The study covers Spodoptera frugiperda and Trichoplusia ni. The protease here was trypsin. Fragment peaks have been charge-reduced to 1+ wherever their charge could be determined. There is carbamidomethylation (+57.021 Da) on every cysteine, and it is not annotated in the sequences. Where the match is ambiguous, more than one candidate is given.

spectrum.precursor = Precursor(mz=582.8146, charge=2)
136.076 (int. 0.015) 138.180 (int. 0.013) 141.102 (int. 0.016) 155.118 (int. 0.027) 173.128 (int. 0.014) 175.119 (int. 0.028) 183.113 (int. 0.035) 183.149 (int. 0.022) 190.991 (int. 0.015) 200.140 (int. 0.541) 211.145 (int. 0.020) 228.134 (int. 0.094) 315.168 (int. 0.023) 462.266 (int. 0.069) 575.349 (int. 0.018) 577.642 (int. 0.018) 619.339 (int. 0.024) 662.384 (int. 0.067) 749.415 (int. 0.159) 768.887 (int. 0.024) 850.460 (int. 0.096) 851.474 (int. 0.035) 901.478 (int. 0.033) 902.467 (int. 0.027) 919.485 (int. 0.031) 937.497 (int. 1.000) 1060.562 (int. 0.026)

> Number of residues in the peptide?
Its length is 11 residues.

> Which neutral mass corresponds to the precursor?
Computed: 1163.615 Da. Method: (m/z − 1.00728) × 2.

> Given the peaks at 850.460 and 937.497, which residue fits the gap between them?
Taking the difference yields 87.037, in agreement with serine (S), residue mass 87.032.

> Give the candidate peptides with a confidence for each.
NISTSSIISSR, firm

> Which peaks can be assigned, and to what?
175.119 y1, 200.140 a2, 228.134 b2, 315.168 b3, 462.266 y4, 575.349 y5, 662.384 y6, 749.415 y7, 850.460 y8, 919.485 y9-H2O, 937.497 y9